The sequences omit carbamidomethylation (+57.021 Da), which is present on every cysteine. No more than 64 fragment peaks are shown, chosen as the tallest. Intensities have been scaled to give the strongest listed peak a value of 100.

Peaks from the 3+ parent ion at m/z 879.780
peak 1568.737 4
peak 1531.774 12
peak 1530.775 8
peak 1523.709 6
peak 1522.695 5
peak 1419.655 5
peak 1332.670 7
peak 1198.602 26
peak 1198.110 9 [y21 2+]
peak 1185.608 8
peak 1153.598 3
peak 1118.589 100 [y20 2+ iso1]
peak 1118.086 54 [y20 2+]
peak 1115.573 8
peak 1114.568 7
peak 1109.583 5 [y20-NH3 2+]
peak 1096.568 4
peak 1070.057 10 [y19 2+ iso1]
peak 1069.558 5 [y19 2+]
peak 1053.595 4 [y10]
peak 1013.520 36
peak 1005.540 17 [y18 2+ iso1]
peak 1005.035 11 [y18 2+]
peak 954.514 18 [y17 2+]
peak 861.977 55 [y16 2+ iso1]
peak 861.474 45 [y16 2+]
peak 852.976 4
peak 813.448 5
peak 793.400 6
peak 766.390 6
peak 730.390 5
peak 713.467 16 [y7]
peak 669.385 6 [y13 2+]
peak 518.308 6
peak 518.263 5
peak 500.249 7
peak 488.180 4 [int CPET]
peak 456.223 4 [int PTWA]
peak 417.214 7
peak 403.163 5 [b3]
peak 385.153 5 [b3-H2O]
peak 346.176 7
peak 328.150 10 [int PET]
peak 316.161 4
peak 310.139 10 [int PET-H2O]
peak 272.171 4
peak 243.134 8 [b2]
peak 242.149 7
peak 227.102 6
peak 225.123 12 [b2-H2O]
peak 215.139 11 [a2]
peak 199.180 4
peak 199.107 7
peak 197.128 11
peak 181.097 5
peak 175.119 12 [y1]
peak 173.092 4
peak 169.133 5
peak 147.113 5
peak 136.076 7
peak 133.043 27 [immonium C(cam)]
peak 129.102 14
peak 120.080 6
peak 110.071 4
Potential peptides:
1. (ac)-SLCPETWPTWAGRPQDGVAVLVR, 90%
Modified residues: acetylation on the N-terminus
Formula: C118H181N33O34S
Bond coverage: 10 of 22
Source protein: Unconventional myosin-Ic (MYO1C, O00159)
Species: Homo sapiens
Observed mass: 2636.318 Da
Order not fixed by the main ion series: S1-L2, P8-W10, A11-R13, P14-D16, G17-V22

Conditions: Species of origin: Homo sapiens. Enzymatic digestion was performed using trypsin. Ions fragmented via HCD.